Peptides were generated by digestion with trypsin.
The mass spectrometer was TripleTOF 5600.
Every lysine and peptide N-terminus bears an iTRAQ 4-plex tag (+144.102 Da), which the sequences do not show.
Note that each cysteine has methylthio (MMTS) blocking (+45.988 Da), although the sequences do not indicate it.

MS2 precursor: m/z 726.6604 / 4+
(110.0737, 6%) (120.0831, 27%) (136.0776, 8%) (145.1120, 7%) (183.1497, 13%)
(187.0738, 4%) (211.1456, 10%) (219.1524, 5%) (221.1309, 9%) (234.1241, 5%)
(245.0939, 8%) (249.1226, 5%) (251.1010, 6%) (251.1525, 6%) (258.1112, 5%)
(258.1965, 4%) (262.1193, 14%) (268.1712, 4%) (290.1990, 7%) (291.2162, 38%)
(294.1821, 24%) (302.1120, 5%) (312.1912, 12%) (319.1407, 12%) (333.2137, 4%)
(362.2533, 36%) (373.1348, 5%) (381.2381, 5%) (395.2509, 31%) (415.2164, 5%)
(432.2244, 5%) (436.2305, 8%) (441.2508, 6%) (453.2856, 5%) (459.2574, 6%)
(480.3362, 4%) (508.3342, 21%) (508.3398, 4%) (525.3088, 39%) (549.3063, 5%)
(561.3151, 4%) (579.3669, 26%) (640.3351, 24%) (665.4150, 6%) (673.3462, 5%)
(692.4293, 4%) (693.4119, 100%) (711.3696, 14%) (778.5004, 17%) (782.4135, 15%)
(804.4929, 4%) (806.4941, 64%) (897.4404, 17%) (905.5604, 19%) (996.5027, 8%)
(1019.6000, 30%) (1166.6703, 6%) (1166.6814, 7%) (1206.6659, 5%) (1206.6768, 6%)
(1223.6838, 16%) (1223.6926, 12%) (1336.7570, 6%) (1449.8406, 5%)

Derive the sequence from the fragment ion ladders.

The precursor sits at m/z 726.6604 with charge 4+, so the neutral mass is 2902.612 Da.

The y-ion series, read from the C-terminus, with a start of 19.018 (water plus a proton):
y1 291.2162: +272.1984 = K(+144.10)
y2 362.2533: +71.0371 = A
y3 525.3088: +163.0555 = Y
y4 640.3351: +115.0263 = D
y5 711.3696: +71.0345 = A
y6 782.4135: +71.0439 = A
y7 897.4404: +115.0269 = D
y8 996.5027: +99.0623 = V
The last y ion falls 1907.12 short of MH+, which corresponds to residues not identified by this step

The b-ion series, read from the N-terminus, with a start of 1.007 (one proton):
b1 258.1965: +257.1892 = L/I with the terminal +144.10
b2 395.2509: +137.0544 = H
b3 508.3342: +113.0833 = L/I
b4 579.3669: +71.0327 = A
b5 693.4119: +114.0450 = N
b6 806.4941: +113.0822 = L/I
b7 905.5604: +99.0663 = V
b8 1019.6000: +114.0396 = N
b9 1166.6814: +147.0814 = F
b10 1223.6926: +57.0112 = G
b11 1336.7570: +113.0644 = L/I
b12 1449.8406: +113.0836 = L/I

From b 1449.8406, y 996.5027 and the neutral mass: 458.28 = a gap (could be K(+144.10) + W, in either order)

Reading, N- to C-terminus: LHLANLVNFGLL<gap 458.28>VDAADYAK (unresolved stretches are given as masses). Leu and Ile weigh the same, so both are written L.

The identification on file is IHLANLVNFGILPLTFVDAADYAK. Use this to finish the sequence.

The gap of 458.28 is PLTF, calculated 458.253.
Total: 2902.620 Da calculated, 2902.612 Da from the precursor.

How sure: 99%
Peak identities: Imm-H = 110.0737; Imm-F = 120.0831; Imm-Y = 136.0776; int NF-CO = 234.1241; int TF = 249.1226; b1 = 258.1965; int NF = 262.1193; y1 = 291.2162; int PLT = 312.1912; int NFG = 319.1407; y2 = 362.2533; int DAAD = 373.1348; b2 = 395.2509; int NFGI = 432.2244; int HLAN = 436.2305; b7++ = 453.2856; int PLTF = 459.2574; a3 = 480.3362; b3 = 508.3342; y3 = 525.3088; b4 = 579.3669; y4 = 640.3351; a5 = 665.4150; int PLTFVD = 673.3462; b5 = 693.4119; y5 = 711.3696; a6 = 778.5004; y6 = 782.4135; b6 = 806.4941; y7 = 897.4404; b7 = 905.5604; y8 = 996.5027; b8 = 1019.6000; b9 = 1166.6814; b10-NH3 = 1206.6768; b10 = 1223.6926; b11 = 1336.7570; b12 = 1449.8406